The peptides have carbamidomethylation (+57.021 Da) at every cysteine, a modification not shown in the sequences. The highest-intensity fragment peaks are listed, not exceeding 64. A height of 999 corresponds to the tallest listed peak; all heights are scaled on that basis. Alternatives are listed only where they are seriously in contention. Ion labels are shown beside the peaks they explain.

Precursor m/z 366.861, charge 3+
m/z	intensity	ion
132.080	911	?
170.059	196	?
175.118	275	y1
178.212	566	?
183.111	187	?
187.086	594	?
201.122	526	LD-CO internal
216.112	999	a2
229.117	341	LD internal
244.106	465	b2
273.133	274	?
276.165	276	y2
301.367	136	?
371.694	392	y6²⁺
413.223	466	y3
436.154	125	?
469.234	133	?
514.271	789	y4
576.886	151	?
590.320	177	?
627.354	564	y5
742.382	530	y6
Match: GWLDLTHTR
Confidence: firm
Backbone bonds with an ion: 7 of 8
Observed mass: 1097.561 Da

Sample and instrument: Derived from Mycolicibacterium smegmatis. The sample: material: cells; genotype: wild type (untagged); time: stationary phase (24 h); medium: Middlebrook 7H9 with 0.2% glycerol and 0.05% Tween 80; extract: anti-FLAG immunoprecipitation eluate. Cleaved with trypsin. Run on Orbitrap Fusion Lumos, fragmented with HCD.